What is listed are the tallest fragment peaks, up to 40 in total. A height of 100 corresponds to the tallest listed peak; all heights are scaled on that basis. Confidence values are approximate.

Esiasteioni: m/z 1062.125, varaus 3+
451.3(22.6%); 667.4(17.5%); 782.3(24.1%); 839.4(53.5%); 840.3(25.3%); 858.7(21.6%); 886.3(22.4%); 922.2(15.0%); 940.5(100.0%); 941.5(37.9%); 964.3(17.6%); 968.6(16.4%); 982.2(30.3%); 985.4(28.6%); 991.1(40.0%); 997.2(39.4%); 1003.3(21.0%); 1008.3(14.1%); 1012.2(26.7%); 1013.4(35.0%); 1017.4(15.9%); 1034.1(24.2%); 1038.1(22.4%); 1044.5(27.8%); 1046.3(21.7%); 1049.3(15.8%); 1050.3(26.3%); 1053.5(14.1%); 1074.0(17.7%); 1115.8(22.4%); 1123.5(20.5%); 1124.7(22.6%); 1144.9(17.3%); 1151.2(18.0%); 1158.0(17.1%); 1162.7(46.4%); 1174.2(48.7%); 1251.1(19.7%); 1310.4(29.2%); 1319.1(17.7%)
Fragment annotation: 451.3 y1 +K[TMTpro] | 667.4 y3 +TD | 782.3 y4 +D | 839.4 y5 +G | 940.5 y6 +T | 1053.5 y7 +I | 1012.2 y16^2+ | 886.3 b5 | 1162.7 b7 +YI | 1310.4 b21^2+ | 964.3 b14-H2O^2+ | 982.2 b15-H3PO4^2+ | 1017.4 b16-H3PO4^2+ | 1074.0 b17-H3PO4^2+ | 1124.7 y8 or b18-H3PO4^2+ | 840.3 y5 M+1 | 941.5 y6 M+1
Sequences that fit: {"[TMTpro]-LS[Phospho]DGEYIS[Phospho]DGEEGEDAITGDTDK[TMTpro]": 0.80, "[TMTpro]-LS[Phospho]DGEY[Phospho]ISDGEEGEDAITGDTDK[TMTpro]": 0.10, "[TMTpro]-LSDGEY[Phospho]IS[Phospho]DGEEGEDAITGDTDK[TMTpro]": 0.05}
Organism: Mus musculus
Observed mass: 3183.353 Da

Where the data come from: The origin of the sample is Mus musculus. The study asks which genetic factors drive protein phosphorylation across genetically diverse mice. Heart, kidney and liver from one male and one female mouse of each of 58 Collaborative Cross strains were profiled for proteins, phosphopeptides and transcripts. Phosphorylation QTL were mapped and mediation analysis identified kinases and other regulators. Each run is a TMT multiplex of many mice. Experimental condition: strain: Collaborative Cross strains (mixed in multiplex); material: kidney; treatment: fasted 6 hours; extract: Fe-NTA phosphopeptide enrichment; multiplexed samples: male and female mice of 58 Collaborative Cross strains plus pooled reference. The protease used was Lys-C. Fragmentation = CID. Fragment masses are of low resolution, good to about 0.5 m/z.